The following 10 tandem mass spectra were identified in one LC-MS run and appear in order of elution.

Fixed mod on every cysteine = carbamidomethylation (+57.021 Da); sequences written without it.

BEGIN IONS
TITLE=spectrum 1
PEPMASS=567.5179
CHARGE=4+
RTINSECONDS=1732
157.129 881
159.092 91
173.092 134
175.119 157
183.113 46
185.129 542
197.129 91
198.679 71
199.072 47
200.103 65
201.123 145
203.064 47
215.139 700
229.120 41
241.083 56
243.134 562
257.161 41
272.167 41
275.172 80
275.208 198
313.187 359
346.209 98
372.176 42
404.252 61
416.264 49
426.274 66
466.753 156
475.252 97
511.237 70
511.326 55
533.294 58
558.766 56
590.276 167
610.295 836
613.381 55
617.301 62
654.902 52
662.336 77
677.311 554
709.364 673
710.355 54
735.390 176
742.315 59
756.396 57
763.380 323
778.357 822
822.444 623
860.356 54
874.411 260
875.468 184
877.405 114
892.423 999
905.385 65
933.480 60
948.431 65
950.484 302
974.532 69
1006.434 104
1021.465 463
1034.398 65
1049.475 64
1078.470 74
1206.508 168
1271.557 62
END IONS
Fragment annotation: 275.172 y2 +QK | 346.209 y3 +A | 475.252 y4 +E | 590.276 y5 +D | 677.311 y6 +S | 778.357 y7 +T | 185.129 b2 +AL | 257.161 y2-H2O
Suggested sequence: ALATFDRDNQEEVTSDEAQK
Chance of being right: 0.90
Likely interfering peptide: IAQLVGQSYR, charge 2, m/z 567.82; its peaks: 175.119 y1 | 313.187 b3 | 426.274 b4 | 610.295 y5 | 709.364 y6 | 822.444 y7

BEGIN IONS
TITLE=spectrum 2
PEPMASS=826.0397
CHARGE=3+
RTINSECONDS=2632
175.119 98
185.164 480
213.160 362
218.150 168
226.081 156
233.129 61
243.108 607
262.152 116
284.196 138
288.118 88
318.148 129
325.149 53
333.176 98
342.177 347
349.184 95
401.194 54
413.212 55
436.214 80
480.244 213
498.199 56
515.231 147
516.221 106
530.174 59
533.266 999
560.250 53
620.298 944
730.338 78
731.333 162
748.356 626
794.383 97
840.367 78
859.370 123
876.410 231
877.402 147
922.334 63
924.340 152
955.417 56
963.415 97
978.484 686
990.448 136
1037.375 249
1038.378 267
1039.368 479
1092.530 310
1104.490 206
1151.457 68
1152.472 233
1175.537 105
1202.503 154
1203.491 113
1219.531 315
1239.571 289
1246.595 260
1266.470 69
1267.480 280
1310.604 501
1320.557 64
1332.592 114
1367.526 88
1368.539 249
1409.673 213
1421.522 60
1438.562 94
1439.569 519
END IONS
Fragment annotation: 175.119 y1 +R | 262.152 y2 +S | 349.184 y3 +S | 436.214 y4 +S | 533.266 y5 +P | 620.298 y6 +S | 748.356 y7 +Q | 876.410 y8 +Q | 990.448 y9 +N | 1104.490 y10 +N | 1219.531 y11 +D | 1332.592 y12 +L | 318.148 b3 +VAM(ox) | 730.338 y7-H2O | 731.333 y7-NH3 | 1202.503 y11-NH3 | 515.231 b5-H2O | 516.221 b5-NH3 | 963.415 b9-H2O | 1239.571 b11-H2O
Suggested sequence: VAM(ox)TNPYTSYLDNNQQSPSSSR
Chance of being right: 0.99
Likely interfering peptide: NQVAM(ox)NPSNTVFDAK, charge 2, m/z 826.39; its peaks: 218.150 y2 | 243.108 b2 | 333.176 y3 | 342.177 b3 | 413.212 b4 | 480.244 y4 | 560.250 b5 | 978.484 y9 | 1092.530 y10 | 1310.604 y12 | 1409.673 y13

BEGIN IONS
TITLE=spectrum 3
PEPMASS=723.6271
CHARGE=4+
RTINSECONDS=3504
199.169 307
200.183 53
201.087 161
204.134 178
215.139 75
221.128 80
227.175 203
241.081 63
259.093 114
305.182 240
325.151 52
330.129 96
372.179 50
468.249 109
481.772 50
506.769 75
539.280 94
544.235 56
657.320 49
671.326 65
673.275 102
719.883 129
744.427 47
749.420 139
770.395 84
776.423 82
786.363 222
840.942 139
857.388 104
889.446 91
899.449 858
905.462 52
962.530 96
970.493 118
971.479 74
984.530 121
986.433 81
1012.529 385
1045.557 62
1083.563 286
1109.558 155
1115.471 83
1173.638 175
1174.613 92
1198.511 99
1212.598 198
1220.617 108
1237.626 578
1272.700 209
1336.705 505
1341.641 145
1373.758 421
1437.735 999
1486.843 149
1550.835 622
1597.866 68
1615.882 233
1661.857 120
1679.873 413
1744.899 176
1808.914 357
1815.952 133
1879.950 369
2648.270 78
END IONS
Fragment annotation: 204.134 y2 +GK | 305.182 y3 +T | 468.249 y4 +Y | 539.280 y5 +A | 749.420 y7 +PI | 962.530 y9 +GR | 481.772 y9++ | 1109.558 y10 +M(ox) | 1237.626 y11 +Q | 1336.705 y12 +V | 1437.735 y13 +T | 1550.835 y14 +L | 1679.873 y15 +E | 1808.914 y16 +E | 1879.950 y17 +A | 227.175 b2 +LL | 770.395 b7 | 899.449 b8 +E | 1012.529 b9 +L | 506.769 b9++ | 1083.563 b10 +A | 1212.598 b11 +E | 1341.641 b12 +E | 671.326 b12++ | 1173.638 y11-CH4SO | 1220.617 y11-NH3 | 1272.700 y12-CH4SO | 1615.882 y15-CH4SO | 1661.857 y15-H2O | 1815.952 y17-CH4SO | 2648.270 y24-NH3 | 984.530 a9 | 201.087 AE internal | 215.139 LT internal | 241.081 EE-H2O internal | 259.093 EE internal | 330.129 AEE internal
Suggested sequence: LLGDKQDELAEELTVQM(ox)GRPIAYTGK
Chance of being right: 0.99

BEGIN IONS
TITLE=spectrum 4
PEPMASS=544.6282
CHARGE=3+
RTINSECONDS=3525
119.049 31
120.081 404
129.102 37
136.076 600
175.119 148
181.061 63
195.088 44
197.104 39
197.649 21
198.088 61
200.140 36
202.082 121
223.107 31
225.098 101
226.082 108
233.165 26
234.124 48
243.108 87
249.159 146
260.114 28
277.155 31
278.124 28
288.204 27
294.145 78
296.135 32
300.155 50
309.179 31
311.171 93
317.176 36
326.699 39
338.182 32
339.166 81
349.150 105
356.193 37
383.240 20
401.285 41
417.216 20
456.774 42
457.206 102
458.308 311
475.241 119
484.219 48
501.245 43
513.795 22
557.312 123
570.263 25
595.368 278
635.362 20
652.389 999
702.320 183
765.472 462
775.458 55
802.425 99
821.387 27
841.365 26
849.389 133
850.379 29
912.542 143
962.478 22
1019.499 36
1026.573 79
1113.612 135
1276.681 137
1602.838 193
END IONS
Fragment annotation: 175.119 y1 +R | 288.204 y2 +I | 401.285 y3 +L | 458.308 y4 +G | 595.368 y5 +H | 652.389 y6 +G | 326.699 y6++ | 765.472 y7 +L | 383.240 y7++ | 912.542 y8 +F | 456.774 y8++ | 513.795 y9++ +N | 1113.612 y10 +S | 557.312 y10++ | 1276.681 y11 +Y | 243.108 b2 +QN | 356.193 b3 +L | 635.362 y6-NH3 | 225.098 b2-H2O | 226.082 b2-NH3 | 338.182 b3-H2O | 339.166 b3-NH3 | 501.245 b4-H2O | 702.320 b6-H2O | 849.389 b7-H2O | 850.379 b7-NH3 | 962.478 b8-H2O | 1019.499 b9-H2O | 195.088 GH internal | 202.082 SN internal | 249.159 LY-CO internal | 277.155 LY internal | 349.150 SNF internal | 120.081 immonium F | 136.076 immonium Y
Suggested sequence: QNLYSNFLGHGLIR
Chance of being right: 0.99

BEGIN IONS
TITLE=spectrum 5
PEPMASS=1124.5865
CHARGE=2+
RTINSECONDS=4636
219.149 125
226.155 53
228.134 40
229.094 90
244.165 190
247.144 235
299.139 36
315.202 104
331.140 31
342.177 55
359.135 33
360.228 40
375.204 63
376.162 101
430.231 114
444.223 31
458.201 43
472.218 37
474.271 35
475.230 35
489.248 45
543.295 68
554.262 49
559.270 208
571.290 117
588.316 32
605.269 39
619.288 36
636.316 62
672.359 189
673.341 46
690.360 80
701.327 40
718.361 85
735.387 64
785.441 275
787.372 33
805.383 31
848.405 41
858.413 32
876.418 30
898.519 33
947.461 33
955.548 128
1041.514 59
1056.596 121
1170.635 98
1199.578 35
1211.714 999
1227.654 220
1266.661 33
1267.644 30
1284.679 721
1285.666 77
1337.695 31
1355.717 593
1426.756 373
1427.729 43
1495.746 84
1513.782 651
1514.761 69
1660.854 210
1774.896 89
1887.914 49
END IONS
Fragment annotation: 244.165 y2 +PK | 315.202 y3 +A | 430.231 y4 +D | 559.270 y5 +E | 672.359 y6 +L | 785.441 y7 +L | 898.519 y8 +I | 955.548 y9 +G | 1056.596 y10 +T | 1170.635 y11 +N | 1227.654 y12 +G | 1284.679 y13 +G | 1355.717 y14 +A | 1426.756 y15 +A | 1513.782 y16 +S | 1660.854 y17 +F | 1774.896 y18 +N | 247.144 b2 +VF | 360.228 b3 +I | 474.271 b4 +N | 588.316 b5 +N | 735.387 b6 +F | 226.155 y2-H2O | 1266.661 y13-H2O | 1267.644 y13-NH3 | 1337.695 y14-H2O | 571.290 b5-NH3 | 718.361 b6-NH3 | 805.383 b7-NH3 | 876.418 b8-NH3 | 947.461 b9-NH3 | 219.149 a2 | 228.134 IN internal | 229.094 NN internal | 342.177 INN internal | 375.204 FIN internal | 376.162 NNF internal | 489.248 FINN internal
Suggested sequence: VFINNFSAAGGNTGILLEDAPK
Chance of being right: 0.99

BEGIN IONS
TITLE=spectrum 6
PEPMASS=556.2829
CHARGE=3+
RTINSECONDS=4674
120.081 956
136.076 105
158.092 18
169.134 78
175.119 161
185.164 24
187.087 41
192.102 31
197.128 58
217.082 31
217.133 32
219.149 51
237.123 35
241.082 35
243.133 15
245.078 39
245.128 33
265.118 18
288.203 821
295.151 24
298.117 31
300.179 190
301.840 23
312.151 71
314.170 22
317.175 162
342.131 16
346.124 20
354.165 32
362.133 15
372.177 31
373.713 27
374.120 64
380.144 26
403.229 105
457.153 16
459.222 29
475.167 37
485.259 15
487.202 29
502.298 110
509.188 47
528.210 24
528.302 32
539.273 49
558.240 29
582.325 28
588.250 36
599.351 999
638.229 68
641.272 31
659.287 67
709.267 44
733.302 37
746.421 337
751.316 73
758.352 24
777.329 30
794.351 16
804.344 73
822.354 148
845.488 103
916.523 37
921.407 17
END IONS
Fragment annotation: 175.119 y1 +R | 288.203 y2 +I | 403.229 y3 +D | 502.298 y4 +V | 599.351 y5 +P | 300.179 y5++ | 746.421 y6 +F | 373.713 y6++ | 845.488 y7 +V | 916.523 y8 +A | 265.118 b2 +YT | 380.144 b3 +D | 509.188 b4 +E | 638.229 b5 +E | 751.316 b6 +L | 822.354 b7 +A | 158.092 y1-NH3 | 582.325 y5-NH3 | 362.133 b3-H2O | 733.302 b6-H2O | 804.344 b7-H2O | 237.123 a2 | 794.351 a7 | 169.134 PV-CO internal | 197.128 PV internal | 217.082 TD internal | 217.133 FP-CO internal | 243.133 EL internal | 245.078 DE internal | 245.128 FP internal | 314.170 ELA internal | 346.124 TDE internal | 354.165 EEL-H2O internal | 372.177 EEL internal | 374.120 DEE internal | 459.222 FPVD internal | 475.167 TDEE internal | 487.202 DEEL internal | 120.081 immonium F | 136.076 immonium Y
Suggested sequence: YTDEELAVFPVDIR
Chance of being right: 0.99

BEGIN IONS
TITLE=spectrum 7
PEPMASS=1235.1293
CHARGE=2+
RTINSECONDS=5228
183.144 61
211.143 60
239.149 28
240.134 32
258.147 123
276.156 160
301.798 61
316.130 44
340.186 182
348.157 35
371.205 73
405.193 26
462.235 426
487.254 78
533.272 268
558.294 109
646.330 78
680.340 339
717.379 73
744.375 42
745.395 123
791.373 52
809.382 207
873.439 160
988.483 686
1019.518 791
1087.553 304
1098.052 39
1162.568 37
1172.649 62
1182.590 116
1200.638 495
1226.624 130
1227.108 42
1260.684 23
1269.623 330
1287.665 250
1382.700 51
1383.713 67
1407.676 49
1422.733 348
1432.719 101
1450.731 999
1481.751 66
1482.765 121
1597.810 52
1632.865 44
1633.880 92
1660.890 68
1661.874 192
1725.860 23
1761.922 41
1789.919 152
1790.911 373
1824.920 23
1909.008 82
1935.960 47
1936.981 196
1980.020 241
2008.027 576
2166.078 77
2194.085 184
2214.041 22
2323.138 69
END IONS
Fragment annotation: 276.156 y2 +EK | 462.235 y3 +W | 533.272 y4 +A | 680.340 y5 +F | 809.382 y6 +E | 1019.518 y8 +PI | 1182.590 y9 +Y | 1269.623 y10 +S | 1382.700 y11 +I | 1481.751 y12 +V | 371.205 b3 +VRD | 646.330 b5 +FQ | 745.395 b6 +V | 988.483 b8 +QD | 1087.553 b9 +V | 1200.638 b10 +I | 1287.665 b11 +S | 1450.731 b12 +Y | 1789.919 b15 +PIE | 1936.981 b16 +F | 2008.027 b17 +A | 2194.085 b18 +W | 2323.138 b19 +E | 258.147 y2-H2O | 791.373 y6-H2O | 239.149 b2-NH3 | 1432.719 b12-H2O | 1172.649 a10 | 1422.733 a12 | 1761.922 a15 | 1980.020 a17 | 1226.624 prec-NH3++ | 211.143 PI internal | 316.130 WE internal | 340.186 PIE internal | 348.157 SYP internal | 405.193 FAW internal | 487.254 PIEF internal | 558.294 PIEFA internal | 744.375 PIEFAW internal | 1383.713 y11 isotope
Suggested sequence: VRDFQVQDVISYPIEFAWEK
Chance of being right: 0.99

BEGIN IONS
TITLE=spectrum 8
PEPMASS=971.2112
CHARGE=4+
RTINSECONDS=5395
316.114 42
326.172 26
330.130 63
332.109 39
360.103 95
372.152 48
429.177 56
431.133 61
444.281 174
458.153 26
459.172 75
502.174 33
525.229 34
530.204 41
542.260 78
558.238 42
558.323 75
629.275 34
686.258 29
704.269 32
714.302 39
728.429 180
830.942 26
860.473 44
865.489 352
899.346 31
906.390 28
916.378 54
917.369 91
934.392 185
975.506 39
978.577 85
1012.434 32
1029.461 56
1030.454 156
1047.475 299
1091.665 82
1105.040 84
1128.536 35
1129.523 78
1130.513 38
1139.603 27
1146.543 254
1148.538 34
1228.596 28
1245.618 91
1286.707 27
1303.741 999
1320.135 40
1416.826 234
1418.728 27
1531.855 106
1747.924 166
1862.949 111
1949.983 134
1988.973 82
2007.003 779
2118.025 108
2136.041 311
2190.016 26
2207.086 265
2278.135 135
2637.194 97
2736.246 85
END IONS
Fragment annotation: 444.281 y4 | 558.323 y5 +N | 728.429 y7 +GL | 865.489 y8 +H | 978.577 y9 +I | 1091.665 y10 +L | 1303.741 y12 +PD | 1416.826 y13 +L | 1531.855 y14 +D | 830.942 y15++ +E | 1747.924 y16 +S | 1862.949 y17 +D | 1949.983 y18 +S | 975.506 y18++ | 2007.003 y19 +G | 2136.041 y20 +E | 2207.086 y21 +A | 2278.135 y22 +A | 2637.194 y25 +DDE | 2736.246 y26 +V | 372.152 b3 +NEQ | 429.177 b4 +G | 542.260 b5 +L | 714.302 b7 +GD | 934.392 b9 +GY | 1047.475 b10 +I | 1146.543 b11 +V | 1245.618 b12 +V | 1286.707 y12-NH3 | 1988.973 y19-H2O | 2118.025 y20-H2O | 525.229 b5-NH3 | 916.378 b9-H2O | 917.369 b9-NH3 | 1029.461 b10-H2O | 1030.454 b10-NH3 | 1128.536 b11-H2O | 1129.523 b11-NH3 | 1228.596 b12-NH3 | 906.390 a9 | 316.114 DEA internal | 326.172 DLP internal | 330.130 VDD internal | 332.109 DSE internal | 360.103 DDE internal | 459.172 VDDE internal
Suggested sequence: NEQGLGDGYIVVDDEAAEGSDSEDLPDLIHGLNPSLK
Chance of being right: 0.99

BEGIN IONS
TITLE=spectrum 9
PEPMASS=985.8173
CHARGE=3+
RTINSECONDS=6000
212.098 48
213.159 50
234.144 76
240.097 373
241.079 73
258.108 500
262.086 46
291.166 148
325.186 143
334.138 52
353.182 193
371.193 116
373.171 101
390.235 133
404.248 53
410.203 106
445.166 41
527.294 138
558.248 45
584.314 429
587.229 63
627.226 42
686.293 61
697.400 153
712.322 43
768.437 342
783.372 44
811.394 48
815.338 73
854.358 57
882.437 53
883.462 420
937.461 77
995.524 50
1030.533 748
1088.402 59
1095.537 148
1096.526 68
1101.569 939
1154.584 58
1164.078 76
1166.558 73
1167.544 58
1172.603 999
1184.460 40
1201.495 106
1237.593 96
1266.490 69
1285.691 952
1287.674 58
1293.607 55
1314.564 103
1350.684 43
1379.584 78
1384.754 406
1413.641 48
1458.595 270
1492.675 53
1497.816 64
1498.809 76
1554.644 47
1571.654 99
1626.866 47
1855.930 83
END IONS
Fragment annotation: 234.144 y2 +SK | 291.166 y3 +G | 390.235 y4 +V | 527.294 y5 +H | 584.314 y6 +G | 697.400 y7 +L | 768.437 y8 +A | 883.462 y9 +D | 1030.533 y10 +F | 1101.569 y11 +A | 1172.603 y12 +A | 1285.691 y13 +L | 1384.754 y14 +V | 1626.866 y16 +EL | 258.108 b2 +EQ | 371.193 b3 +I | 1458.595 b14 | 1154.584 y12-H2O | 240.097 b2-H2O | 241.079 b2-NH3 | 353.182 b3-H2O | 410.203 b4-H2O | 854.358 b9-H2O | 1554.644 b15-NH3 | 213.159 LV internal | 334.138 AFD internal | 373.171 IGSD internal
Suggested sequence: EQIGSDGQGLDNDELVLAAFDALGHVGSK
Chance of being right: 0.99
Likely interfering peptide: NM(ox)ITGTSQADCAILIIAAGTGEFEAGISK, charge 3, m/z 985.82; its peaks: 262.086 b2 | 404.248 y4 | 937.461 y9 | 1095.537 y11 | 1350.684 y14 | 1379.584 b13 | 1492.675 b14

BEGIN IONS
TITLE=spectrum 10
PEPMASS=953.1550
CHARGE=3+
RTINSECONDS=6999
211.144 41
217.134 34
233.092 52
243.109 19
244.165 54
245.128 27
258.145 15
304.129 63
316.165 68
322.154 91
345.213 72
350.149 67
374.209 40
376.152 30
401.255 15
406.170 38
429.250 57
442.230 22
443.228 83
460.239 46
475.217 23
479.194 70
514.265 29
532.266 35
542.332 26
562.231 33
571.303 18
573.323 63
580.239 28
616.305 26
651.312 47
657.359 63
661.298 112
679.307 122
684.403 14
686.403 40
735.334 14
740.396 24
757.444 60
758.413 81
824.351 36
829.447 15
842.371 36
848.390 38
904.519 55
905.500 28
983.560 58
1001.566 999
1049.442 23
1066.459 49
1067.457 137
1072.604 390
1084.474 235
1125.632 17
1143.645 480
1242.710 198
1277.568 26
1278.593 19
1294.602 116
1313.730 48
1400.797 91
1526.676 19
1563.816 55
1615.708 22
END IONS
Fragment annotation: 244.165 y2 +PK | 345.213 y3 +T | 460.239 y4 +D | 573.323 y5 +L | 686.403 y6 +L | 757.444 y7 +A | 904.519 y8 +F | 1001.566 y9 +P | 1072.604 y10 +A | 1143.645 y11 +A | 1242.710 y12 +V | 1313.730 y13 +A | 350.149 b2 +WY | 479.194 b3 +E | 580.239 b4 +T | 679.307 b5 +V | 842.371 b6 +Y | 1084.474 b8 +NQ | 1294.602 b10 +PI | 442.230 y4-H2O | 983.560 y9-H2O | 1125.632 y11-H2O | 562.231 b4-H2O | 661.298 b5-H2O | 824.351 b6-H2O | 1066.459 b8-H2O | 1067.457 b8-NH3 | 1277.568 b10-NH3 | 1526.676 b12-H2O | 322.154 a2 | 651.312 a5 | 211.144 PI internal | 217.134 PF-CO internal | 243.109 NQ internal | 245.128 PF internal | 258.145 SAV internal | 316.165 APF internal | 374.209 PIY internal | 406.170 YNQ internal | 429.250 PFAL internal | 542.332 PFALL internal | 657.359 PFALLD internal
Suggested sequence: WYETVYNQPIYSAVAAPFALLDTPK
Chance of being right: 0.99

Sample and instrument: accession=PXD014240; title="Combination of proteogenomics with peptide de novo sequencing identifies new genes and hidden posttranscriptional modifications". Sample: Sordaria macrospora. Recorded for this sample: strain: R19027 (wild type); genotype: wild type; genome: PRJNA391581; material: mycelium; time: 7 days; medium: BMM liquid medium; method: trypsin digestion, pH 8. Proteins were subjected to digestion with trypsin.